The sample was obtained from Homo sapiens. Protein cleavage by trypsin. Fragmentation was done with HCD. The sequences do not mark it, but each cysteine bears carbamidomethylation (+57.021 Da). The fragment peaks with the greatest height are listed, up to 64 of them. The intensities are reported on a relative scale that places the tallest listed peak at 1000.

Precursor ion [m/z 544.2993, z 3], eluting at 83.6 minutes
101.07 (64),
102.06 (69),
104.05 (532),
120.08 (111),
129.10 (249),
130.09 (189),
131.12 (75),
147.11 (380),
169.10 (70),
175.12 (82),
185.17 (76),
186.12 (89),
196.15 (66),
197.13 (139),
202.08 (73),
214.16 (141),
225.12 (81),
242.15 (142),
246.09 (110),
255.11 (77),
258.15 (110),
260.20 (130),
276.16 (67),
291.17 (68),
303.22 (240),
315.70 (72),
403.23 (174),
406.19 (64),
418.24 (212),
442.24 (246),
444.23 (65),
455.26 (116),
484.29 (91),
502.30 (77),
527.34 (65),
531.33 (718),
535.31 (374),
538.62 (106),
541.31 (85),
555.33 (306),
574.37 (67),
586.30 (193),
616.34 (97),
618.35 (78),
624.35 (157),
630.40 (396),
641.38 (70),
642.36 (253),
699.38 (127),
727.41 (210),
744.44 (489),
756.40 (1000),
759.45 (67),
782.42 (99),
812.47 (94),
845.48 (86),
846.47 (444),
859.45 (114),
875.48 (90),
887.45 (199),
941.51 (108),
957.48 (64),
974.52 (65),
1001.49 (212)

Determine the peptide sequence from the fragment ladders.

For the precursor at m/z 544.2993 in charge state 3+, the neutral mass is 1629.876 Da.

y series (read from the C-terminus; start 19.018, water plus a proton):
y1 147.11: +128.09 = K
y2 303.22: +156.11 = R
y3 418.24: +115.02 = D
y4 531.33: +113.09 = L/I
y5 630.40: +99.07 = V
y6 744.44: +114.04 = N
y7 875.48: +131.04 = M
Delta mass, final y ion to intact peptide (MH+): 755.40 = an unread stretch

b ions read from the N-terminal end; the starting point is a proton (1.007):
b(n) 442.24: +441.23 = an unread stretch
b(n) 555.33: +113.09 = L/I
b(n) 642.36: +87.03 = S
b(n) 756.40: +114.04 = N
b(n) 887.45: +131.05 = M
b(n) 1001.49: +114.04 = N

Reading, N- to C-terminus: (441.23 Da)LSNMNVLDRK (unresolved stretches are given as masses). L is written for L/I.

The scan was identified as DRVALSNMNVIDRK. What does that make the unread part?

441.23 = DRVA (calculated 441.234)
Whole peptide: calculated 1629.862 Da, measured 1629.876.

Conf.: 99%
Annotated peaks:
104.05	imm. M
129.10	y1-H2O+
130.09	y1-NH3+
147.11	y1+
202.08	SN internal
246.09	NM internal
255.11	b2-NH3+
303.22	y2+
315.70	y5++
418.24	y3+
442.24	b4+
444.23	b8++
484.29	VIDR internal
531.33	y4+
538.62	parent-NH3+++
555.33	b5+
624.35	b6-H2O+
630.40	y5+
642.36	b6+
727.41	y6-NH3+
744.44	y6+
756.40	b7+
859.45	a8+
875.48	y7+
887.45	b8+
1001.49	b9+